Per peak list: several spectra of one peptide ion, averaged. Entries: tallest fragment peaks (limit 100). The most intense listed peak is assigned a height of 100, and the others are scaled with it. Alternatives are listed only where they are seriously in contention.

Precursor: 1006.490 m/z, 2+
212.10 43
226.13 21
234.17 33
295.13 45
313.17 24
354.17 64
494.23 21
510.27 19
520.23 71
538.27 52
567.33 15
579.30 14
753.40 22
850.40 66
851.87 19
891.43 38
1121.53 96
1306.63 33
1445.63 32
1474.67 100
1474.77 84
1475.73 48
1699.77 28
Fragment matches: 234.17 (y2 +SK), 567.33 (y5 +SVF), 753.40 (y7 +GE), 1121.53 (y11), 1306.63 (y13 +GQ), 1474.67 (y15 +PA), 1699.77 (y18 +PGA), 850.40 (y18^2), 212.10 (b3 +PGG), 313.17 (b4 +T), 538.27 (b7 +PGA), 891.43 (b11), 1445.63 (b17), 295.13 (b4-18), 520.23 (b7-18), 510.27 (a7)
Candidate sequences:
  PGGTPGAPAGQPAAEGESVFSK, probability 90%
Calculated monoisotopic mass: 2010.9647 Da; Explained intensity: 73%; Bond coverage: 8 of 21; Protein: Protein bassoon (Bsn, O88778)

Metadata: The specimen is from Rattus norvegicus. Precursors were fragmented using CID. Fragment tolerance: 0.5 m/z.